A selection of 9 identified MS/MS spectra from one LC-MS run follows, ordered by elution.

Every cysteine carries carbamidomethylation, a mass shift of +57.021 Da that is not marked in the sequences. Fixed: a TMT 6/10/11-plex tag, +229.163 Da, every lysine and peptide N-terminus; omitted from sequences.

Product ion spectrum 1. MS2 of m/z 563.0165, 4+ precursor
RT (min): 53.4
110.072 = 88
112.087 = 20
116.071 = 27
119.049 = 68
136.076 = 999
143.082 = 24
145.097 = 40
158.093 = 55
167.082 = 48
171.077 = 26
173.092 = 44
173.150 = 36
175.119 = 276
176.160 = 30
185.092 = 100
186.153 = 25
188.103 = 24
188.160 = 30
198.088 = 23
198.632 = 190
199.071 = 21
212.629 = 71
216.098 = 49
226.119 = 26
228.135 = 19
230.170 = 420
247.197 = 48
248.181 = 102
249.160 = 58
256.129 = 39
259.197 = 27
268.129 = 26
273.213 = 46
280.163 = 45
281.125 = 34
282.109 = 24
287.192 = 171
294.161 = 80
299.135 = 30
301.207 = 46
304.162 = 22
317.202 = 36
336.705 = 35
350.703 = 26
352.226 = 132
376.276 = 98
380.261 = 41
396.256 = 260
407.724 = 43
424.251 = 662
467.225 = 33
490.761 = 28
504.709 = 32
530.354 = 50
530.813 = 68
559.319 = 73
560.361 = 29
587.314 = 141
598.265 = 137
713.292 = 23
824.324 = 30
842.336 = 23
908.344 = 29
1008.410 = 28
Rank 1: GHYLNTTAATM(ox)EDMYER with an M+1 precursor
Assignment confidence: probable, 90%
Chemical formula: C92[13C]4H147N24[15N]O33S2 | Cleavages seen: 11 of 16 | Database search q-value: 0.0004
Ion assignments:
ion	m/z
imm(H)	110.072
imm(R-NH3)	112.087
imm(Y)	136.076
AA internal	143.082
TA-CO internal	145.097
y1-NH3	158.093
TA internal	173.092
y1	175.119
NT-CO internal	188.103
NT-H2O internal	198.088
b2²⁺	212.629
NT internal	216.098
LN internal	228.135
intact tag	230.170
a1	259.197
b1	287.192
b3²⁺	294.161
y2	304.162
b4²⁺	350.703
a2	396.256
b5²⁺	407.724
b2	424.251
y3	467.225
a3	559.319
b3	587.314
y4	598.265
y5	713.292
y6-H2O	824.324
y6	842.336

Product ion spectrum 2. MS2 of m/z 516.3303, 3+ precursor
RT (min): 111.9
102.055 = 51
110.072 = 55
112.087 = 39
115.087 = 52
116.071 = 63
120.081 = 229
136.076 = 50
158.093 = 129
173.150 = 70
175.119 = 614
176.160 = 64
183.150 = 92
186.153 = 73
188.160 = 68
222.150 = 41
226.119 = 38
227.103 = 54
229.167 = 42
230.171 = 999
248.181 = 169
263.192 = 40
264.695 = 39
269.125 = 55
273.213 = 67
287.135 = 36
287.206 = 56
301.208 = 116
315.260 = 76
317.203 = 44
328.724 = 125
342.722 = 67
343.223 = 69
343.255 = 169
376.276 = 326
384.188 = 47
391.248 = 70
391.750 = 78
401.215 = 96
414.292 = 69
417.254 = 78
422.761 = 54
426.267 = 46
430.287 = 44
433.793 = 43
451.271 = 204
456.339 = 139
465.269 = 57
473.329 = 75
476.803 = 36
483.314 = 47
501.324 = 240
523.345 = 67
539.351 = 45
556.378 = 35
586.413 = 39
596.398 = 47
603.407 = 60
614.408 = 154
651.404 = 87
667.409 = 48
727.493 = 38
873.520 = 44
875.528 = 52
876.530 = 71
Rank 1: RGLQPLGAFK with an M+2 precursor
Assignment confidence: confident, 99%
Chemical formula: C66[13C]8H123N17[15N]2O16 | Cleavages seen: 7 of 9 | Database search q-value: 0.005
Ion assignments:
ion	m/z
imm(R-NH3)	112.087
imm(F)	120.081
b2²⁺	222.150
intact tag	230.171
b4²⁺	342.722
b4²⁺ isotope	343.223
y1	376.276
b5²⁺	391.248
b5²⁺ isotope	391.750
y6-NH3²⁺	422.761
b2-NH3	426.267
y2	523.345
b3-NH3	539.351
b3	556.378
y4	651.404
b4-NH3	667.409

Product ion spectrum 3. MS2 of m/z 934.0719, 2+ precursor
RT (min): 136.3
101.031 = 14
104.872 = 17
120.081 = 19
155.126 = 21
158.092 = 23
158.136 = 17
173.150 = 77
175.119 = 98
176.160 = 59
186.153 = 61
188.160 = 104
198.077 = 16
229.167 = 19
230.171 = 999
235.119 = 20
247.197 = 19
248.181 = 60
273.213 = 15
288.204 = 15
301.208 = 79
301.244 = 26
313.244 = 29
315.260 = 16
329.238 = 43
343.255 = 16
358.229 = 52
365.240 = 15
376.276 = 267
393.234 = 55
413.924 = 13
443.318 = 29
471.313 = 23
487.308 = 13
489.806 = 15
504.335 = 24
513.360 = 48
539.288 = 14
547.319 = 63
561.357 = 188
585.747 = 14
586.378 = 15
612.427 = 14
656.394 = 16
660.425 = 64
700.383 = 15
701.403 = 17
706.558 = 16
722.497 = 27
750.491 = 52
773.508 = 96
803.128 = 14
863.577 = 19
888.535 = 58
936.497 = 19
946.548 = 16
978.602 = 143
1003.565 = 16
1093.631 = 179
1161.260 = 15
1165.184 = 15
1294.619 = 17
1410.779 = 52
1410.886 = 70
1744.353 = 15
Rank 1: YKLDDIVGQK with an M+1 precursor
Assignment confidence: confident, 99%
Chemical formula: C77[13C]12H147N16[15N]3O23 | Cleavages seen: 9 of 9 | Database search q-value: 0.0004
Ion assignments:
ion	m/z
intact tag	230.171
a1	365.240
y1	376.276
b1	393.234
y2-NH3	487.308
y2	504.335
b5²⁺	547.319
y3	561.357
KLD internal	586.378
y4	660.425
KLDD internal	701.403
a2	722.497
b2	750.491
y5	773.508
b3	863.577
y6	888.535
b4	978.602
y7	1003.565
b5	1093.631

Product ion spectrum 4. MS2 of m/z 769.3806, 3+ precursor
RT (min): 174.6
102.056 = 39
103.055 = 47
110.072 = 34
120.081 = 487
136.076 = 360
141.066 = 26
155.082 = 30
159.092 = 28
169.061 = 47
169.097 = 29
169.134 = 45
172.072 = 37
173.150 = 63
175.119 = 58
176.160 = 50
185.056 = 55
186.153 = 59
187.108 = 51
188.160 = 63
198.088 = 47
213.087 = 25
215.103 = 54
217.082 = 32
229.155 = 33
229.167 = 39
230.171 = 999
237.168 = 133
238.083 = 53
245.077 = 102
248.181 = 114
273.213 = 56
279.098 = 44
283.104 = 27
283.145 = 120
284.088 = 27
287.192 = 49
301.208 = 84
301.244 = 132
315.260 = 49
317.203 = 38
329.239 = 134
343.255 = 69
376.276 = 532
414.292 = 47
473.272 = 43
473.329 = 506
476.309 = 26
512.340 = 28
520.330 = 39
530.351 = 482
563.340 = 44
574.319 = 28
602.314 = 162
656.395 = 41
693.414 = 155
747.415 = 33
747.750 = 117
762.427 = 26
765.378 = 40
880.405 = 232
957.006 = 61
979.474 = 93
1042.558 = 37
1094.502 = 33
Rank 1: GWEYDVDEGGGAFYGPK with an M+1 precursor
Assignment confidence: confident, 99%
Chemical formula: C101[13C]8H151N21[15N]2O32 | Cleavages seen: 11 of 16 | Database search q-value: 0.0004
Ion assignments:
ion	m/z
imm(E)	102.056
imm(F)	120.081
imm(Y)	136.076
GP internal	155.082
imm(W)	159.092
GGG internal	172.072
DV-CO internal	187.108
DV internal	215.103
DE-CO internal	217.082
intact tag	230.171
y2²⁺	237.168
DE internal	245.077
YD internal	279.098
b1	287.192
y1	376.276
b2	473.272
y2	473.329
y3-H2O	512.340
y3	530.351
a3	574.319
b3	602.314
y4	693.414
b4	765.378
b5	880.405
b6	979.474
b7	1094.502

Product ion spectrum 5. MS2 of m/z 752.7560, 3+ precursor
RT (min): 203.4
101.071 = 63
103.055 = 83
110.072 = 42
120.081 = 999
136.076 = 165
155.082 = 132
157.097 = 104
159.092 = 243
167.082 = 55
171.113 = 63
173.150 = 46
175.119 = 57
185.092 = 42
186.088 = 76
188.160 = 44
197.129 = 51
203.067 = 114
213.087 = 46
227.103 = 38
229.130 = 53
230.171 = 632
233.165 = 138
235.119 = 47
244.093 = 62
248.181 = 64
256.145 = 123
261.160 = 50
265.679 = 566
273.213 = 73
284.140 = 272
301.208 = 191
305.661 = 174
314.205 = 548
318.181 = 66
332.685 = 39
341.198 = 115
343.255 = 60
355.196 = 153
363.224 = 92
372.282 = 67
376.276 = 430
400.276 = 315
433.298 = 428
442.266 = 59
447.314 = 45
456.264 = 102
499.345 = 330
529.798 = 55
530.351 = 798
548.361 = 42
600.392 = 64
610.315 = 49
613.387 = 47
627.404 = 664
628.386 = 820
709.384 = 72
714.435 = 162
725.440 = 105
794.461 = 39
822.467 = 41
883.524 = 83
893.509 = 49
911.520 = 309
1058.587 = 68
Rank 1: AVVEPWFLGAGADSPPGK
Assignment confidence: confident, 99%
Chemical formula: C100[13C]8H164N22[15N]2O28 | Error: +4.7 ppm | Cleavages seen: 12 of 17 | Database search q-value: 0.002
Ion assignments:
ion	m/z
imm(F)	120.081
PG internal	155.082
SP-CO internal	157.097
imm(W)	159.092
SP-H2O internal	167.082
LG internal	171.113
SP internal	185.092
GAG internal	186.088
DS internal	203.067
EP internal	227.103
intact tag	230.171
FL-CO internal	233.165
GAD internal	244.093
PW-CO internal	256.145
FL internal	261.160
y3²⁺	265.679
a1	273.213
PW internal	284.140
b1	301.208
y4²⁺	314.205
FLG internal	318.181
a2	372.282
y1	376.276
b2	400.276
y2	433.298
b3	499.345
y3	530.351
a4	600.392
y4	627.404
b4	628.386
y5	714.435
b5	725.440
a6	883.524
b6-H2O	893.509
b6	911.520
b7	1058.587

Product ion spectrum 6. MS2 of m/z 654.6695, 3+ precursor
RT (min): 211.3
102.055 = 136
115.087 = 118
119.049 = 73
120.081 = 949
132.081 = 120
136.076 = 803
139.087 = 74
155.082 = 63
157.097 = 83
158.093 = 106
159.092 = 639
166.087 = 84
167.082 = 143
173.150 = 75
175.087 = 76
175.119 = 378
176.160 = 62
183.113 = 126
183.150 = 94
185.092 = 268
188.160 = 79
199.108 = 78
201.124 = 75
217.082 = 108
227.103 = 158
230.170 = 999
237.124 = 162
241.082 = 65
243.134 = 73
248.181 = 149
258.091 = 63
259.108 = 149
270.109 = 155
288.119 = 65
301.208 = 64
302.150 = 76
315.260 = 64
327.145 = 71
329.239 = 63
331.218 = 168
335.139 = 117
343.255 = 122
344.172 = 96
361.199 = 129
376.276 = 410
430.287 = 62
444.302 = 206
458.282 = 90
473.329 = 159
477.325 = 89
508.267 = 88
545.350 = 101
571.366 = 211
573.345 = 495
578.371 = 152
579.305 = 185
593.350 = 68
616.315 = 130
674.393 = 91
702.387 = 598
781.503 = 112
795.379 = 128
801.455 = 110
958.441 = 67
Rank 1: TLEEVTTYSEAFWR with an M+1 precursor
Assignment confidence: confident, 99%
Chemical formula: C87[13C]4H134N19[15N]O28 | Cleavages seen: 11 of 13 | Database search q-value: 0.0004
Ion assignments:
ion	m/z
imm(E)	102.055
imm(F)	120.081
imm(Y)	136.076
y1-NH3	158.093
imm(W)	159.092
y1	175.119
VT-H2O internal	183.113
VT internal	201.124
SE internal	217.082
intact tag	230.170
LE internal	243.134
SEA-H2O internal	270.109
SEA internal	288.119
b1	331.218
y2-NH3	344.172
y2	361.199
b2	444.302
y3	508.267
a3	545.350
b3	573.345
y4	579.305
a4	674.393
b4	702.387
y6	795.379
b5	801.455
y7	958.441

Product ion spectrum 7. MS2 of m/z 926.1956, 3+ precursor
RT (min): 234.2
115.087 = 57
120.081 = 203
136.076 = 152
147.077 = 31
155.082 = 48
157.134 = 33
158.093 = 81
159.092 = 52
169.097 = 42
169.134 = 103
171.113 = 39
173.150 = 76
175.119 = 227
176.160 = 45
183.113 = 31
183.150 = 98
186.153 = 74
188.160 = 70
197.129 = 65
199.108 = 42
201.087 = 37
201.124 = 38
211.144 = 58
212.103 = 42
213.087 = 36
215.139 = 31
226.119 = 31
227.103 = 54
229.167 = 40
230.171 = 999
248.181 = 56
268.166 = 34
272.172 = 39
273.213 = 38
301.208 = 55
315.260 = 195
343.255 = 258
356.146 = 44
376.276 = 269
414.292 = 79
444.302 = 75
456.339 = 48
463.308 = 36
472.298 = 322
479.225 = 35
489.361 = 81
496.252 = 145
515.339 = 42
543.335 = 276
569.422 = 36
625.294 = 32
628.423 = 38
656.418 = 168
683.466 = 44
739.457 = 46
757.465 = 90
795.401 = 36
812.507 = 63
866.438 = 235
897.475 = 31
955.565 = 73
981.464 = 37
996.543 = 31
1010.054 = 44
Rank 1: LEALTPVLKEEIDAGIEYASR with an M+1 precursor
Assignment confidence: confident, 99%
Chemical formula: C119[13C]8H209N27[15N]2O39 | Cleavages seen: 11 of 20 | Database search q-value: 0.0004
Ion assignments:
ion	m/z
imm(Y)	136.076
y1-NH3	158.093
PV-CO internal	169.134
GI internal	171.113
y1	175.119
PV internal	197.129
TP internal	199.108
EA internal	201.087
LT internal	215.139
intact tag	230.171
a1	315.260
b1	343.255
a2	444.302
b2	472.298
y4-NH3	479.225
y4	496.252
a3	515.339
b3	543.335
y5	625.294
a4	628.423
b4	656.418
b5-H2O	739.457
b5	757.465
y7	795.401
y8	866.438
b13²⁺	955.565
y9	981.464
y16²⁺	1010.054

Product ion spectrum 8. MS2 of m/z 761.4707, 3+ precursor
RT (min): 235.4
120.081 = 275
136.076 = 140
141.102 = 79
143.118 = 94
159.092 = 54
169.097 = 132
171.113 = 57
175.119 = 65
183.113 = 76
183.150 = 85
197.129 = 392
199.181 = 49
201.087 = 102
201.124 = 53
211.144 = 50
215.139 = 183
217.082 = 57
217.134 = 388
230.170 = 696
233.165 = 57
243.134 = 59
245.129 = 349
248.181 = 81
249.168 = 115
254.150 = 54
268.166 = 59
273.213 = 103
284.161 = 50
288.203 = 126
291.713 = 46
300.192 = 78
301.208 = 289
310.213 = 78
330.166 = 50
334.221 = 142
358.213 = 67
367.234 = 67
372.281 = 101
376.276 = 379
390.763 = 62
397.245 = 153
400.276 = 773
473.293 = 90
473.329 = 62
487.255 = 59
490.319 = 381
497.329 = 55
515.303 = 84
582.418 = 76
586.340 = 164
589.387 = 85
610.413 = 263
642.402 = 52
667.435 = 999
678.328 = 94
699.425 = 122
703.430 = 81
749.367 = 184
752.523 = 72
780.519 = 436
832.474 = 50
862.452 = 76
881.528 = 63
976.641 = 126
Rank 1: AVPIGLITVPFIENVNK
Assignment confidence: confident, 99%
Chemical formula: C102[13C]8H182N22[15N]2O27 | Error: +3.8 ppm | Cleavages seen: 11 of 16 | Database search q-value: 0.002
Ion assignments:
ion	m/z
imm(F)	120.081
IG-CO internal	143.118
IG internal	171.113
TV-H2O internal	183.113
PI-CO internal	183.150
VP internal	197.129
TV internal	201.124
PI internal	211.144
IT internal	215.139
PF-CO internal	217.134
intact tag	230.170
IE internal	243.134
PF internal	245.129
PIG internal	268.166
a1	273.213
b1	301.208
VPI internal	310.213
PFI internal	358.213
VPIG internal	367.234
a2	372.281
y1	376.276
b2	400.276
y2-NH3	473.293
PFIE internal	487.255
y2	490.319
b3	497.329
a4	582.418
y8-H2O²⁺	586.340
y3	589.387
b4	610.413
b5	667.435
y4	703.430
a6	752.523
b6	780.519
y5	832.474
b8-H2O	976.641

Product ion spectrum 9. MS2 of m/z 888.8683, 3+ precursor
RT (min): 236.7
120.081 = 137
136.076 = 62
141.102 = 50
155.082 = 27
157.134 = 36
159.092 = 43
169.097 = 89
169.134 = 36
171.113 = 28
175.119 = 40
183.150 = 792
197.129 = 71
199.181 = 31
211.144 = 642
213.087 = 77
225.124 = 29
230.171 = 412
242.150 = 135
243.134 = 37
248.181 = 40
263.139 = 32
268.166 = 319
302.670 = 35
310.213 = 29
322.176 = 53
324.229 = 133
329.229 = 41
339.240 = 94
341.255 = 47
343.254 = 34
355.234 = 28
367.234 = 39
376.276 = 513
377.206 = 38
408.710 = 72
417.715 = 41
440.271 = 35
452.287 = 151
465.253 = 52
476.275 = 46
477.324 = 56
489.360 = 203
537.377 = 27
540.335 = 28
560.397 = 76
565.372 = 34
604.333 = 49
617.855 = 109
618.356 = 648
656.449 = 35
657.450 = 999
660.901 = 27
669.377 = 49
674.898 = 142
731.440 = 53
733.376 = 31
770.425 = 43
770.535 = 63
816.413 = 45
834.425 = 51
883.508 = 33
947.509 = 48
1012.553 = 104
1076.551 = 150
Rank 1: M(ox)VQETLEPLGVPLLQLPAIK with an M+1 precursor
Assignment confidence: confident, 99%
Chemical formula: C117[13C]8H213N25[15N]2O33S | Cleavages seen: 12 of 19 | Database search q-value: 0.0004
Ion assignments:
ion	m/z
intact tag	230.171
PLG internal	268.166
VPL internal	310.213
PLL internal	324.229
y4²⁺	329.229
LLQ internal	355.234
PLGV internal	367.234
y1	376.276
b1	377.206
PLLQ internal	452.287
b2	476.275
y2	489.360
b3-CH4SO	540.335
y3	560.397
PLLQL internal	565.372
b3	604.333
y4	657.450
b4-CH4SO	669.377
b4	733.376
b5-CH4SO	770.425
y5	770.535
b5-H2O	816.413
b5	834.425
b6-CH4SO	883.508
b6	947.509
b7-CH4SO	1012.553
b7	1076.551

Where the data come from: The sample originates from Emiliania huxleyi. The peptides result from digestion with trypsin. MS/MS on Q Exactive HF, fragmentation by HCD.